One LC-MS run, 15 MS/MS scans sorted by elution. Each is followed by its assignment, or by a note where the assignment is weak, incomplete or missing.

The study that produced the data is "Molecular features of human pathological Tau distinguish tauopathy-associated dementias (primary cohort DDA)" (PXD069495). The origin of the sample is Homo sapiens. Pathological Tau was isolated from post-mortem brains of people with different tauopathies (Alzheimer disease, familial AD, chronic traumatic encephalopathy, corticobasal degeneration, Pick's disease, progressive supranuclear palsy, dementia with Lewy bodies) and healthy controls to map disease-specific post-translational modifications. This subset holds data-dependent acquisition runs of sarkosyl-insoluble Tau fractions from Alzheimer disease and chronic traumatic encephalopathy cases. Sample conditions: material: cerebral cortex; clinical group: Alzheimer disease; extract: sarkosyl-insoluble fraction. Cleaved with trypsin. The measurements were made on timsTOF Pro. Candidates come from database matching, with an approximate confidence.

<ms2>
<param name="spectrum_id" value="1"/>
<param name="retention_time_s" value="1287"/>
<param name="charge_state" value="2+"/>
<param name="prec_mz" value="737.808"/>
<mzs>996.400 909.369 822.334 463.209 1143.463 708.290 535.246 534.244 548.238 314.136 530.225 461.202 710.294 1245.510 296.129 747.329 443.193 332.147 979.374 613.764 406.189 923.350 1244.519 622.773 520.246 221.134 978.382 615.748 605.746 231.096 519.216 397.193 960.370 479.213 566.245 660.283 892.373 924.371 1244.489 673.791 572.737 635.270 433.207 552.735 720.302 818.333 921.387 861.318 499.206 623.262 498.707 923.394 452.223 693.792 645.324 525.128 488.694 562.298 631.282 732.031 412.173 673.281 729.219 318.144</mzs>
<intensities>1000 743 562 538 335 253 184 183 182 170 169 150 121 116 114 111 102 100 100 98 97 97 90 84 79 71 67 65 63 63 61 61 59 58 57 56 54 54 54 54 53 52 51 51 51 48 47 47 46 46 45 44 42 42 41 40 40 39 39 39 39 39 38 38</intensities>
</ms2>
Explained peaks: 231.096 = b2+ | 314.136 = b3-H2O+ | 332.147 = b3+ | 406.189 = y3+ | 461.202 = b4-H2O+ | 463.209 = y4+ | 479.213 = b4+ | 498.707 = y9++ | 499.206 = y9++ iso1 | 534.244 = y5+ | 548.238 = b5-H2O+ | 566.245 = b5+ | 613.764 = y11-H2O++ | 622.773 = y11++ | 635.270 = b6-H2O+ | 673.281 = y12++ | 708.290 = y6+ | 822.334 = y7+ | 909.369 = y8+ | 923.350 = b8-H2O+ | 978.382 = y9-H2O+ | 979.374 = y9-NH3+ | 996.400 = y9+ | 1143.463 = y10+ | 1244.519 = y11+
Plausible peptides: {"ETTFSSNC[Propionamide]AGC[Propionamide]GR": "near certain, 99%"}
Elemental formula: C57H91N19O23S2
Intensity explained: 67%
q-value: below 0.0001
Measured neutral mass: 1473.601 Da

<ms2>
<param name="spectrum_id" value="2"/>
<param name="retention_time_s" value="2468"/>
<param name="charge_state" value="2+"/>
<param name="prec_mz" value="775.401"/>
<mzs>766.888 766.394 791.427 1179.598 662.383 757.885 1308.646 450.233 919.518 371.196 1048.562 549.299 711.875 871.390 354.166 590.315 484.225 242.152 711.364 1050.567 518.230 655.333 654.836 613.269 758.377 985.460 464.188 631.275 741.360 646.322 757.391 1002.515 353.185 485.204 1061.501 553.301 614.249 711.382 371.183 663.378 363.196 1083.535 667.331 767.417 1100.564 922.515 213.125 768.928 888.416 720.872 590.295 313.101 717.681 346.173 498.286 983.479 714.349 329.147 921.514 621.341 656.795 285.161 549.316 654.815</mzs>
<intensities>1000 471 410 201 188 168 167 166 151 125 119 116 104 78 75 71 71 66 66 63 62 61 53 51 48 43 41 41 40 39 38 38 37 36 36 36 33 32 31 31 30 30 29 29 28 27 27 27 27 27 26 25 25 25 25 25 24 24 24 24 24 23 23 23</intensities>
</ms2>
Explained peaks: 242.152 = b2+ | 346.173 = y3-NH3+ | 353.185 = b3-H2O+ | 354.166 = b3-NH3+ | 363.196 = y3+ | 371.183 = b6-H2O++ | 371.196 = b3+ | 450.233 = y4+ | 484.225 = b4-H2O+ | 485.204 = b4-NH3+ | 518.230 = internal-EMEK | 549.299 = y5+ | 590.315 = y10++ | 613.269 = b5-H2O+ | 614.249 = b5-NH3+ | 631.275 = b5+ | 646.322 = y11-NH3++ | 654.836 = y11++ | 655.333 = y11++ iso1 | 662.383 = y6+ | 711.364 = y12++ | 741.360 = b6-H2O+ | 766.394 = precursor-H2O++ | 766.888 = precursor-NH3++ | 791.427 = y7+ | 871.390 = b7-NH3+ | 888.416 = b7+ | 919.518 = y8+ | 983.479 = b8-H2O+ | 1048.562 = y9+ | 1083.535 = b9-NH3+ | 1100.564 = b9+ | 1179.598 = y10+ | 1308.646 = y11+
Plausible peptides: {"QLEMEKEIVSSTR": "near certain, 99%"}
Elemental formula: C64H112N18O24S
Intensity explained: 79%
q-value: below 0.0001
Measured neutral mass: 1548.787 Da

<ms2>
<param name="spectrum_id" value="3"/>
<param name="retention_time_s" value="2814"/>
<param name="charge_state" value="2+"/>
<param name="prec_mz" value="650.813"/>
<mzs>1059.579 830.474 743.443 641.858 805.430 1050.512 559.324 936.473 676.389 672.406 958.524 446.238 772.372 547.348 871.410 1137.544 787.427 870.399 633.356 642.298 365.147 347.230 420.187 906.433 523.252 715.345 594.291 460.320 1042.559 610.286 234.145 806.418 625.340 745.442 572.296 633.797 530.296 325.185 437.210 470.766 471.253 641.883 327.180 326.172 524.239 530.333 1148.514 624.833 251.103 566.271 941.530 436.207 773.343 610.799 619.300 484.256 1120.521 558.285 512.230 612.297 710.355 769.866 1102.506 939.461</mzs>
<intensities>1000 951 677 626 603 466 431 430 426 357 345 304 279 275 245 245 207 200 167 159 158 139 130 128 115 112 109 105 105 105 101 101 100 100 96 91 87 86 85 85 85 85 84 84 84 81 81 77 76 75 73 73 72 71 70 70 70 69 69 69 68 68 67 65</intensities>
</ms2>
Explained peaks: 234.145 = y2+ | 251.103 = b2+ | 347.230 = y3+ | 365.147 = b3+ | 547.348 = y5+ | 642.298 = precursor-NH3++ | 676.389 = y6+ | 787.427 = y7-H2O+ | 805.430 = y7+ | 936.473 = y8+ | 1050.512 = y9+ | 1120.521 = y10-NH3+ | 1137.544 = y10+
Plausible peptides: {"YSNMEESLLSK": "near certain, 99%"}
Elemental formula: C55H89N13O21S
Intensity explained: 27%
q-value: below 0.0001
Measured neutral mass: 1299.611 Da

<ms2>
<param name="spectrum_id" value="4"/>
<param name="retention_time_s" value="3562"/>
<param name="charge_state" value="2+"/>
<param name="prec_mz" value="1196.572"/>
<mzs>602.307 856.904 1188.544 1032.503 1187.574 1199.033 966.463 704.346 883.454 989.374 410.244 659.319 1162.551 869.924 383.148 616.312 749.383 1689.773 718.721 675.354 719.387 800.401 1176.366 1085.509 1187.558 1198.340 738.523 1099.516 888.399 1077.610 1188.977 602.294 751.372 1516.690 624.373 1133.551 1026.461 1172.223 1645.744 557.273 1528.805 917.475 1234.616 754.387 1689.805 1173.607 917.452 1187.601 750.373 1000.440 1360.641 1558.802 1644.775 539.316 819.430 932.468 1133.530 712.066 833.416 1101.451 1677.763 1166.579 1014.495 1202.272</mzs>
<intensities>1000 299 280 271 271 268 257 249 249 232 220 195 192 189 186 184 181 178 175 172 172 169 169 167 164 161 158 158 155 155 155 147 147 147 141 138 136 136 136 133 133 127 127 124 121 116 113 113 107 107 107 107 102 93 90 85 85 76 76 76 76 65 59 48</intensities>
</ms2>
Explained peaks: 557.273 = b5-H2O+ | 602.307 = y5+ | 749.383 = y6+ | 917.475 = b8+ | 1014.495 = y8+ | 1032.503 = b9+ | 1133.551 = b10+ | 1187.574 = precursor-H2O++ | 1360.641 = y12+ | 1689.805 = y15+
Plausible peptides: {"SVC[Propionamide]TLQITDTTGSHQFPAMQR": "very likely, 90%"}
Elemental formula: C100H162N30O34S2
Intensity explained: 23%
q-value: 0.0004
Measured neutral mass: 2391.129 Da

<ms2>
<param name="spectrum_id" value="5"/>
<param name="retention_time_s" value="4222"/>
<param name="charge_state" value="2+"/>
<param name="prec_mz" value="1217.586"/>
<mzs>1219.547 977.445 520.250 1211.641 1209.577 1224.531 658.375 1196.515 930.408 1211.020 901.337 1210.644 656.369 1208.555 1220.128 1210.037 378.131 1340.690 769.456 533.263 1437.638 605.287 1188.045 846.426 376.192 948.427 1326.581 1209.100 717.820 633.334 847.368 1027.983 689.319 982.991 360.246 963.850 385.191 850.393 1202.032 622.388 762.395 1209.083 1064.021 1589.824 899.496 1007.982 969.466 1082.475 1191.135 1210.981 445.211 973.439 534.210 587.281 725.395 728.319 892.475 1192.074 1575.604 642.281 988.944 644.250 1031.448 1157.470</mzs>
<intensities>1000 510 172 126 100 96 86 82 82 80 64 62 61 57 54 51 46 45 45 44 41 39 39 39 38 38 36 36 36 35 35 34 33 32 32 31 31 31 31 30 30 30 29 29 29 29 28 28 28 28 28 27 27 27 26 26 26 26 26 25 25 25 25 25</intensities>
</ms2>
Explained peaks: 656.369 = y6+ | 769.456 = y7+ | 847.368 = b8+ | 930.408 = b9-H2O+ | 948.427 = b9+ | 1209.083 = precursor-NH3++ | 1210.644 = y11+ | 1224.531 = b11+
Plausible peptides: {"VESVSSEETFEPSQELPAEALR": "toss-up, 60%"}
Measured neutral mass: 2433.157 Da

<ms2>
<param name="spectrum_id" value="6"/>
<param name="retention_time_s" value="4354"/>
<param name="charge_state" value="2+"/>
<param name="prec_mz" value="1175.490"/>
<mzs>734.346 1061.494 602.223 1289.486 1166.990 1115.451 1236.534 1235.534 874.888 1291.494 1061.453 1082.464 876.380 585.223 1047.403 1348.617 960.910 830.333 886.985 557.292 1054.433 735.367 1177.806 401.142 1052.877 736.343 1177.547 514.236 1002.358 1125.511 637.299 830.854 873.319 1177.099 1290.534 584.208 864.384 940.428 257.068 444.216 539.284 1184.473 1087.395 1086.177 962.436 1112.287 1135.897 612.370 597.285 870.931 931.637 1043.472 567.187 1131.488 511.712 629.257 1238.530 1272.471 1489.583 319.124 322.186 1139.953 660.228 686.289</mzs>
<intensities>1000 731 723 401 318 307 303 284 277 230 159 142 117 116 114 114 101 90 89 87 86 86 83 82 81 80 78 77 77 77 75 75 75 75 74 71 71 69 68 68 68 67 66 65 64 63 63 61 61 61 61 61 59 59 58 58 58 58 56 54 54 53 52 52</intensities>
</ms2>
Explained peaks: 322.186 = y2+ | 514.236 = internal-PC[Propionamide]EL | 584.208 = b6-H2O+ | 602.223 = b6+ | 637.299 = y5+ | 734.346 = y6+ | 873.319 = b8+ | 874.888 = y14++ | 960.910 = y16++ | 1002.358 = b9+ | 1043.472 = y9-H2O+ | 1061.494 = y9+ | 1082.464 = y18++ | 1115.451 = b10+ | 1166.990 = precursor-NH3++ | 1235.534 = y10+ | 1236.534 = y10+ iso1 | 1289.486 = b11+ | 1348.617 = y11+
Plausible peptides: {"GEGWGDPC[Propionamide]ELC[Propionamide]PTEPDEAFR": "near certain, 99%"}
Elemental formula: C100H144N26O36S2
Intensity explained: 60%
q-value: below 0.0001
Measured neutral mass: 2348.965 Da

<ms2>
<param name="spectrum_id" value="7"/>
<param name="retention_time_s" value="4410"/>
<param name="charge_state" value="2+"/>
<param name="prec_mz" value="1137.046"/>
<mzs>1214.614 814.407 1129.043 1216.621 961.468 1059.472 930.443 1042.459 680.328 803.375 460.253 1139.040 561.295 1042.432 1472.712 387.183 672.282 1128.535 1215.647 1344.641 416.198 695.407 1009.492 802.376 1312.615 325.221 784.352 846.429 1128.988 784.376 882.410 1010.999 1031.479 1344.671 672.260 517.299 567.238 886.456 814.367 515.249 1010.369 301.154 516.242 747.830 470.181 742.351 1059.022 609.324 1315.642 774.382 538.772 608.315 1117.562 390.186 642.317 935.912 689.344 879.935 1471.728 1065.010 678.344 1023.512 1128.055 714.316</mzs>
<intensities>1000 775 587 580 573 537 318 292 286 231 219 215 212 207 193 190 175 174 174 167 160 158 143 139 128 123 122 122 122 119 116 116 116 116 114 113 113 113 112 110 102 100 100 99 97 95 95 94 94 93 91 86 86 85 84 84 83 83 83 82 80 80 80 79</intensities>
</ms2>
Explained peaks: 416.198 = internal-C[Propionamide]LQ | 460.253 = y4+ | 515.249 = b5+ | 672.260 = b6-NH3+ | 774.382 = a7+ | 784.376 = b7-H2O+ | 802.376 = b7+ | 814.407 = y7+ | 879.935 = y15++ | 930.443 = b8+ | 961.468 = y8+ | 1031.479 = a9+ | 1042.459 = b9-NH3+ | 1059.472 = b9+ | 1117.562 = y10+ | 1128.055 = precursor-H2O++ | 1128.535 = precursor-NH3++ | 1214.614 = y11+ | 1312.615 = b12+ | 1471.728 = y13+
Plausible peptides: {"QDGTLC[Propionamide]LQEPGVFPQEVADR": "very likely, 90%"}
Elemental formula: C97H153N27O34S
Intensity explained: 44%
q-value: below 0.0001
Measured neutral mass: 2272.077 Da

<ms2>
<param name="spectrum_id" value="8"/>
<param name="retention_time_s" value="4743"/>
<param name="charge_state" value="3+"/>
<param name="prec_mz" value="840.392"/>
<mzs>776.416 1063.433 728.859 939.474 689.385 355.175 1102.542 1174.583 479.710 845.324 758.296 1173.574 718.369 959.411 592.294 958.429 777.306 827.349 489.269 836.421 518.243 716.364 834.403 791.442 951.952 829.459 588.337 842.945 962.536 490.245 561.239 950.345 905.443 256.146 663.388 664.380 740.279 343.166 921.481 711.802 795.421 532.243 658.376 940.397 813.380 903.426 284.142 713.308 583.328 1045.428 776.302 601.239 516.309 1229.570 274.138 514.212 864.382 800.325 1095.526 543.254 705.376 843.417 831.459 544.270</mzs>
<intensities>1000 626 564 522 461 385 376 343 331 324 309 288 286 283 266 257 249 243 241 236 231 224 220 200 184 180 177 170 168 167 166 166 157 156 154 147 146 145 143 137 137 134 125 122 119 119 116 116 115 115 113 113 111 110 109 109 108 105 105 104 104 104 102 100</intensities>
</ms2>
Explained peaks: 355.175 = internal-PWA | 489.269 = y4+ | 518.243 = internal-PWAY | 543.254 = y9-NH3++ | 588.337 = y5+ | 689.385 = y6+ | 728.859 = y12++ | 758.296 = b9-H2O+ | 776.302 = b9+ | 776.416 = y7+ | 921.481 = y8-H2O+ | 939.474 = y8+ | 950.345 = b10+ | 1045.428 = b11-H2O+ | 1063.433 = b11+ | 1102.542 = y9+ | 1173.574 = y10+ | 1174.583 = y10+ iso1
Plausible peptides: {"SGAGTEDSAC[Propionamide]IPWAYYSTVDQVK": "very likely, 90%"}
Elemental formula: C110H163N27O39S
Intensity explained: 45%
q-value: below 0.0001
Measured neutral mass: 2518.154 Da

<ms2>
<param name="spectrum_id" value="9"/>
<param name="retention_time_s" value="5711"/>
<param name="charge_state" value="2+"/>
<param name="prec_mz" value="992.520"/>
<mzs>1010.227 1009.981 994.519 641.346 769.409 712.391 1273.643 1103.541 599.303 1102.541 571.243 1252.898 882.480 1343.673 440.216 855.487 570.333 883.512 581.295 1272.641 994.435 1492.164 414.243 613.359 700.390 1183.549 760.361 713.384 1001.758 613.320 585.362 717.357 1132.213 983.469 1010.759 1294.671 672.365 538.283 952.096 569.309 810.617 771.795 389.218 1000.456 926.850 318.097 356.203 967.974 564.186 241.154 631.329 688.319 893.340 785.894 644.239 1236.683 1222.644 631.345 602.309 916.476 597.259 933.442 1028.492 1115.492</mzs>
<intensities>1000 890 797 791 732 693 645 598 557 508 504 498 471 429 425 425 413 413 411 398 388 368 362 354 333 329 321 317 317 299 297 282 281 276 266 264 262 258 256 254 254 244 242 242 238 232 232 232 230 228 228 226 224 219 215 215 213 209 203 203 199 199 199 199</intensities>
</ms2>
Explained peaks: 389.218 = y3+ | 599.303 = y11-H2O++ | 613.320 = y5-H2O+ | 613.359 = a6+ | 631.345 = y5+ | 641.346 = b6+ | 712.391 = b7+ | 769.409 = b8+ | 882.480 = b9+ | 916.476 = y8+ | 1028.492 = y9-NH3+ | 1102.541 = y10+ | 1103.541 = y10+ iso1 | 1272.641 = y12+ | 1343.673 = y13+
Plausible peptides: {"AILDEVAGLGEAVDELNQK": "very likely, 90%"}
Elemental formula: C85H142N22O32
Intensity explained: 29%
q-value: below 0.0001
Measured neutral mass: 1983.025 Da

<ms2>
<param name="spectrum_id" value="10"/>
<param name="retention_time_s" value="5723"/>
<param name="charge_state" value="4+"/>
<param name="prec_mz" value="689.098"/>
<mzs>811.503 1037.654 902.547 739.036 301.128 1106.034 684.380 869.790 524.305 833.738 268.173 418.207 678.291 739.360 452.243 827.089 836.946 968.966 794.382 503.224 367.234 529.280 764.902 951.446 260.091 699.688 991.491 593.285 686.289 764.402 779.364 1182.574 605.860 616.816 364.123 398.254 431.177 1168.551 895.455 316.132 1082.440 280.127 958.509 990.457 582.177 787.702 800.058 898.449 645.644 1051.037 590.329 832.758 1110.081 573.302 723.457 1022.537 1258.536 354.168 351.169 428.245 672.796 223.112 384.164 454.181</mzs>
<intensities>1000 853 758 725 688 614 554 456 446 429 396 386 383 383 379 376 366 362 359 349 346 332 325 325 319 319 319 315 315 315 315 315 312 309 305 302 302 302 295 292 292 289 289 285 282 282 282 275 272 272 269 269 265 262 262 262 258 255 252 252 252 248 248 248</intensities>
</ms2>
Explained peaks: 605.860 = y10++ | 699.688 = y18+++ | 811.503 = y7+ | 832.758 = y21+++ | 836.946 = y14++ | 1106.034 = y19++
Plausible peptides: {"AWVWNTHADFADEC[Propionamide]PKPELLAIR": "very likely, 90%"}
Elemental formula: C126H185N33O35S
Intensity explained: 13%
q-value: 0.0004
Measured neutral mass: 2752.363 Da

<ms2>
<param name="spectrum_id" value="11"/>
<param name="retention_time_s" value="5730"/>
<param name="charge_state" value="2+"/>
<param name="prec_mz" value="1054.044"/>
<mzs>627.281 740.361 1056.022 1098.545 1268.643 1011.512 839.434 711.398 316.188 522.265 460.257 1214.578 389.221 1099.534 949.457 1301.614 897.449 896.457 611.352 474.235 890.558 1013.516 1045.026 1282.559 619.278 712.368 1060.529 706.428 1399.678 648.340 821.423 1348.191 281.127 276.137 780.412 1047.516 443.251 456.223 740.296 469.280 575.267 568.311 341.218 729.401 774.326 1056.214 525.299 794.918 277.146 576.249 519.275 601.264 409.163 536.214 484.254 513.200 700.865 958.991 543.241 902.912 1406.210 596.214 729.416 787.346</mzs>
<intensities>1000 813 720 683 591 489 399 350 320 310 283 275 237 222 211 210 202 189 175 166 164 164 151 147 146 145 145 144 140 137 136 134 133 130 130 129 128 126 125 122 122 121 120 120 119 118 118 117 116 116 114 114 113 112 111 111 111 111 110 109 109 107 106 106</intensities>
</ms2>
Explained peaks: 611.352 = y5+ | 627.281 = b5+ | 712.368 = a6+ | 740.361 = b6+ | 821.423 = b7-H2O+ | 839.434 = b7+ | 896.457 = b8+ | 1011.512 = y9+ | 1098.545 = y10+ | 1268.643 = y12+
Plausible peptides: {"[Gln->pyro-Glu]-QLLC[Propionamide]DLVGISPSSEHDVLK": "very likely, 90%"}
Elemental formula: C92H151N23O31S
Intensity explained: 35%
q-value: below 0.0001
Measured neutral mass: 2106.073 Da

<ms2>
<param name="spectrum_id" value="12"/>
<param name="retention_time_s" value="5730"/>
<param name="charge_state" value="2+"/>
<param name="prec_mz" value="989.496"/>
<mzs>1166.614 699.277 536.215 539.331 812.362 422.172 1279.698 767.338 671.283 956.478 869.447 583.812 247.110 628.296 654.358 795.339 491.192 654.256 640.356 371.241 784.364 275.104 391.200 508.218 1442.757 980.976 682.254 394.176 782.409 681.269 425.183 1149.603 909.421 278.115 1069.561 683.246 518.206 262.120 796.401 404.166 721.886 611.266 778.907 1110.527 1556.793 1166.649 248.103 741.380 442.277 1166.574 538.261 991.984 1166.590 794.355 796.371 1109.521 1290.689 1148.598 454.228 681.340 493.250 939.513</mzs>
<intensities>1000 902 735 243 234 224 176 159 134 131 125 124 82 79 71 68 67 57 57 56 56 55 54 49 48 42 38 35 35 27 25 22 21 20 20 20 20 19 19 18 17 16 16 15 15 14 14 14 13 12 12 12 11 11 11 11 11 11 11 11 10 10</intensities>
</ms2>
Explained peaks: 583.812 = y10++ | 640.356 = y11++ | 671.283 = a6+ | 681.269 = b6-H2O+ | 699.277 = b6+ | 784.364 = a7+ | 794.355 = b7-H2O+ | 812.362 = b7+ | 980.976 = precursor-NH3++ | 1148.598 = y10-H2O+ | 1166.614 = y10+ | 1279.698 = y11+
Plausible peptides: {"[Acetyl]-M[Oxidation]HDSGLLNITKVSFSDR": "toss-up, 60%"}
Measured neutral mass: 1976.977 Da

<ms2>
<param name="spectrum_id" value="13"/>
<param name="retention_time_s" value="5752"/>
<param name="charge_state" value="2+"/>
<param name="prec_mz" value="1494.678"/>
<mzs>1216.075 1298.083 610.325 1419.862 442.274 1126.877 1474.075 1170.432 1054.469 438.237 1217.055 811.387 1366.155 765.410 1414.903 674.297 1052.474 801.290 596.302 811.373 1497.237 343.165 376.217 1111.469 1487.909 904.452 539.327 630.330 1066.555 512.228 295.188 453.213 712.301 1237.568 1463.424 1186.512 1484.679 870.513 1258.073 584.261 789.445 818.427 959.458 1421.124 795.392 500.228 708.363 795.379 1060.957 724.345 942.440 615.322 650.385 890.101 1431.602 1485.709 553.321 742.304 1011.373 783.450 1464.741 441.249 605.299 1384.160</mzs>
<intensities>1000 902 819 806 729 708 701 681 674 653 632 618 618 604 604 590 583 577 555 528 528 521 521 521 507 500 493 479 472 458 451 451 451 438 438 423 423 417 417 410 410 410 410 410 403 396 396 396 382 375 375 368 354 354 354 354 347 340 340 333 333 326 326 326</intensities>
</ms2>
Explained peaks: 512.228 = b4+ | 712.301 = b6+ | 724.345 = y6+ | 795.392 = y7+ | 811.373 = b7+ | 959.458 = y18-NH3++ | 1054.469 = b9+ | 1066.555 = y10+
Plausible peptides: {"SHC[Propionamide]IAEVENDEMPADLPSLAADFVESK": "very likely, 90%"}
Elemental formula: C127H198N32O47S2
Intensity explained: 12%
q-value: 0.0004
Measured neutral mass: 2987.341 Da

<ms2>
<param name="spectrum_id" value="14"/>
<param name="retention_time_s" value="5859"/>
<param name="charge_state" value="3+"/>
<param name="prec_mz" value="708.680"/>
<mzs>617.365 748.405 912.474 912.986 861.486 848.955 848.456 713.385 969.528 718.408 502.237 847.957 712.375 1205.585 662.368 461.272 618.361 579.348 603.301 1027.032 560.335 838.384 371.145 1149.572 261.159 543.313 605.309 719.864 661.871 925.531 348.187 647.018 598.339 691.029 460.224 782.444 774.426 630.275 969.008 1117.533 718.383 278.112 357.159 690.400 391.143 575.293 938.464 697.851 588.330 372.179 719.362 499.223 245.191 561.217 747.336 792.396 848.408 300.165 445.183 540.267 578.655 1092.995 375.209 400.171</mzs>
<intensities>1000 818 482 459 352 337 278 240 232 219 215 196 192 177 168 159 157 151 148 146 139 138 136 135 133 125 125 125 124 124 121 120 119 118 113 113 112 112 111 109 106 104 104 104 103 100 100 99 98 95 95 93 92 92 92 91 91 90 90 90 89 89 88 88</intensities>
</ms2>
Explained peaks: 261.159 = y2+ | 348.187 = y3+ | 461.272 = y4+ | 543.313 = y5-NH3+ | 560.335 = y5+ | 575.293 = y10++ | 617.365 = y6+ | 748.405 = y7+ | 861.486 = y8+ | 1149.572 = y10+
Plausible peptides: {"FAWVEADGVNC[Propionamide]IMGVLSNK": "very likely, 90%"}
Elemental formula: C94H146N24O28S2
Intensity explained: 28%
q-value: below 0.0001
Measured neutral mass: 2123.018 Da

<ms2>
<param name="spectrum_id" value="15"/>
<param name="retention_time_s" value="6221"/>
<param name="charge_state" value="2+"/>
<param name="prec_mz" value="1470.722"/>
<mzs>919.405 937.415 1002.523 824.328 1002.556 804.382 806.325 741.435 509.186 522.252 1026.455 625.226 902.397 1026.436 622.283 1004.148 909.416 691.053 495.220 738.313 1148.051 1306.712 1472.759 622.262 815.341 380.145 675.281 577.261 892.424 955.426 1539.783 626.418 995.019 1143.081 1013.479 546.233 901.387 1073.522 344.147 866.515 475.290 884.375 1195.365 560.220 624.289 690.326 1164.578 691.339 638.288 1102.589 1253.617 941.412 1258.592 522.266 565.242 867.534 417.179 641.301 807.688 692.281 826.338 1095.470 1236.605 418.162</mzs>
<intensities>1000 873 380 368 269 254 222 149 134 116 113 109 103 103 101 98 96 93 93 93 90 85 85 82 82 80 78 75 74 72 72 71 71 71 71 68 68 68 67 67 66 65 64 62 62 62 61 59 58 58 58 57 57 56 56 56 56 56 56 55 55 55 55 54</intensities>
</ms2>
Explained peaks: 380.145 = b3+ | 509.186 = b4+ | 622.262 = b5+ | 641.301 = y5+ | 806.325 = b7-H2O+ | 824.328 = b7+ | 884.375 = y7+ | 909.416 = a8+ | 919.405 = b8-H2O+ | 937.415 = b8+ | 955.426 = y8+ | 1002.523 = y18++ | 1026.455 = y9+ | 1102.589 = y20++
Plausible peptides: {"DYTEIDSIPPLPLYALLAADQDTSYR": "very likely, 90%"}
Elemental formula: C133H202N30O45
Intensity explained: 47%
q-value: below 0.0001
Measured neutral mass: 2939.429 Da